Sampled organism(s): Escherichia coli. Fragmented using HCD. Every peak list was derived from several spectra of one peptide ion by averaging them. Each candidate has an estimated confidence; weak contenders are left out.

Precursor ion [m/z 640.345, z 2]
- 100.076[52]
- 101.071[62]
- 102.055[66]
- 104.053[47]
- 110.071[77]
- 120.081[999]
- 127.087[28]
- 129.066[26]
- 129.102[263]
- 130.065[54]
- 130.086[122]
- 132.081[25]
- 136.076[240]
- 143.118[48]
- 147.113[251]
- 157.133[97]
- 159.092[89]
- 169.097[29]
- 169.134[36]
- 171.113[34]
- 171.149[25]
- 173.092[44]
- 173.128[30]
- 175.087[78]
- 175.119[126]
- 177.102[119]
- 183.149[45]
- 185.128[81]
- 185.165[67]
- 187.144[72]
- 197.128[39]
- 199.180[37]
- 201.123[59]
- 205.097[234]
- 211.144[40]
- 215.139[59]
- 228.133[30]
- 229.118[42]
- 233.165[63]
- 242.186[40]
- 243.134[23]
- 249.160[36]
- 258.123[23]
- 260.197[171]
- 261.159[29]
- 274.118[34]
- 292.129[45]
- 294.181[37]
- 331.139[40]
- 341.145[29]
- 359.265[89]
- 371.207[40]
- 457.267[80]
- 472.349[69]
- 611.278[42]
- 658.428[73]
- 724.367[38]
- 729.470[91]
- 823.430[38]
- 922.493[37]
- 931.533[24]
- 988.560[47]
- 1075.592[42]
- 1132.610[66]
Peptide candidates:
#1 FGSGW[+15.9949]AWLVLK 99%
Calculated monoisotopic mass: 1278.6761 Da
Share of listed intensity explained: 57%
Bond coverage: 10 of 10
Taxon: Escherichia coli
Residues the ladder does not order: none
Peak identities:
147.113 y1
260.197 y2
359.265 y3
472.349 y4
658.428 y5
729.470 y6
931.533 y7
988.560 y8
1075.592 y9
1132.610 y10
205.097 b2
292.129 b3
129.102 y1-H2O
130.086 y1-NH3
242.186 y2-H2O
274.118 b3-H2O
331.139 b4-H2O
177.102 a2
258.123 int AW
371.207 int AWL
120.081 immonium F
159.092 immonium W